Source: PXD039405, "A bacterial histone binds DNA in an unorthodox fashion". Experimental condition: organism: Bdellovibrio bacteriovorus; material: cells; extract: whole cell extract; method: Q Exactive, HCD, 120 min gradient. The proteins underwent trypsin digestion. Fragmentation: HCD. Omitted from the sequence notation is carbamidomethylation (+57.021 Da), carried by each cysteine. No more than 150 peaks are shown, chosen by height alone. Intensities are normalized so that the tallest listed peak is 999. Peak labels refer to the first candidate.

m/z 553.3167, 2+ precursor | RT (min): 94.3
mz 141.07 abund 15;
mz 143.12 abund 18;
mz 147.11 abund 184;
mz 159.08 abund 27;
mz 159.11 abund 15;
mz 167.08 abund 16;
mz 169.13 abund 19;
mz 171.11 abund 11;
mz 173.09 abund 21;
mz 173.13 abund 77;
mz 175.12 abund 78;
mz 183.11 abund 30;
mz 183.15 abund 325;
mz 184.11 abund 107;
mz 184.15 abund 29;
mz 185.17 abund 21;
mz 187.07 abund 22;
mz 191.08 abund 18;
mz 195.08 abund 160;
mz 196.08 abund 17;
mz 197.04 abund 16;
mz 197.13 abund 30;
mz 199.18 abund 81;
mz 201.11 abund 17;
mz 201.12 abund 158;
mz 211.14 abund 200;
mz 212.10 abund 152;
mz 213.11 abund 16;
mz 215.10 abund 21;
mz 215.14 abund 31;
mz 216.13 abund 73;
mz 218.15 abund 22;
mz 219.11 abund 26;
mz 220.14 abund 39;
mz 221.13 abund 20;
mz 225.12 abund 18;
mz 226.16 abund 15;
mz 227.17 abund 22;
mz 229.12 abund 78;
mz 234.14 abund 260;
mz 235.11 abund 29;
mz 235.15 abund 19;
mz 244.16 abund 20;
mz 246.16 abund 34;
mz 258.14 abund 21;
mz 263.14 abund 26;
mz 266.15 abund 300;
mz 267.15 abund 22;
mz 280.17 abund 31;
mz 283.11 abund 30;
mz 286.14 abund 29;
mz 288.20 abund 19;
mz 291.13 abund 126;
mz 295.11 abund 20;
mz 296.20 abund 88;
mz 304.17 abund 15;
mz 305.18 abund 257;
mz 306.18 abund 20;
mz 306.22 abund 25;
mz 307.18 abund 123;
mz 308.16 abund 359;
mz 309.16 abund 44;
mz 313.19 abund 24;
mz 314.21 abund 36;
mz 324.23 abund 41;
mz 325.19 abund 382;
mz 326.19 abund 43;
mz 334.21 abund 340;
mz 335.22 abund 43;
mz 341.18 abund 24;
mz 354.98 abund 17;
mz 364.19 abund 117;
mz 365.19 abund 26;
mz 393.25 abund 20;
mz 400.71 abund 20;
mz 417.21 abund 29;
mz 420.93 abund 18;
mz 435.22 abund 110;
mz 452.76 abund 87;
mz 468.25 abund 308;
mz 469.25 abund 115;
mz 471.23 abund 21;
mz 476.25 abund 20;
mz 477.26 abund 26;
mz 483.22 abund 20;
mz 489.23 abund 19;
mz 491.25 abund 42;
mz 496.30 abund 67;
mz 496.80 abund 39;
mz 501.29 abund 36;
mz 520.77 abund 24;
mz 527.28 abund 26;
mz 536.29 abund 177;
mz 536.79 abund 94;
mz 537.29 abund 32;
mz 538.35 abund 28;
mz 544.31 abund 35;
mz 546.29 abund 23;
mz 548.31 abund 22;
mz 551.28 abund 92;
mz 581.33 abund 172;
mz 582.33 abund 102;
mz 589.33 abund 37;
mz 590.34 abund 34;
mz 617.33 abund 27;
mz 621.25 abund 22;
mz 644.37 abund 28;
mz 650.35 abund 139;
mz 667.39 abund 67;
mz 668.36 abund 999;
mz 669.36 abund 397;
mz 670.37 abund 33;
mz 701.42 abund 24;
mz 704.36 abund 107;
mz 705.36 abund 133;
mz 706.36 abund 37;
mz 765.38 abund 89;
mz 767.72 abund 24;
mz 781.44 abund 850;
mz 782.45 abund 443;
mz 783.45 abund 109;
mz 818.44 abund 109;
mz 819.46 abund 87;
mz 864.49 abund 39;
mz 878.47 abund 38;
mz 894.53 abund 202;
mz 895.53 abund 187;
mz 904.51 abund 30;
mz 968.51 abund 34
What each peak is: y1+ 147.11 | y2+ 234.14 | y3+ 305.18 | y4+ 468.25 | y5+ 581.33 | y6+ 668.36 | y7+ 781.44 | y8+ 894.53 | y9++ 496.30 | b2+ 212.10 | b3+ 325.19 | y2-H2O+ 216.13 | y6-H2O+ 650.35 | b2-NH3+ 195.08 | b3-H2O+ 307.18 | b3-NH3+ 308.16 | a2+ 184.11 | parent-H2O++ 544.31 | internal-AS-H2O 141.07 | internal-AS 159.08 | internal-IS-CO 173.13 | internal-IS-H2O 183.11 | internal-PI-CO 183.15 | internal-II-CO 199.18 | internal-IS 201.12 | internal-PI 211.14 | internal-II 227.17 | internal-YA 235.11 | internal-IIS-H2O 296.20 | internal-IIS 314.21 | internal-PII 324.23 | internal-SLY 364.19 | internal-SLYA 435.22 | internal-PI-CO 13C 184.15 | b2-NH3+ 13C 196.08 | b2+ 13C 213.11 | y2+ 13C 235.15 | y3+ 13C 306.18 | b3-NH3+ 13C 309.16 | b3+ 13C 326.19 | internal-SLY 13C 365.19 | y4+ 13C 469.25 | y9++ 13C 496.80 | y5+ 13C 582.33 | y6+ 13C 669.36 | y6+ 13C2 670.37 | y7+ 13C 782.45 | y7+ 13C2 783.45 | y8+ 13C 895.53
Assignment: NPIISLYASK
Certainty: high
PTMs: none | Error: +0.8 ppm | Bonds covered: 9 of 9 | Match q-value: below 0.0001
Further peaks fit a co-eluting peptide: ADVLDITEAR, 2+, precursor 551.79. Ions: y1+ 175.12 | b2+ 187.07 | y2+ 246.16 | b3+ 286.14 | y4+ 476.25 | y5+ 589.33 | y6+ 704.36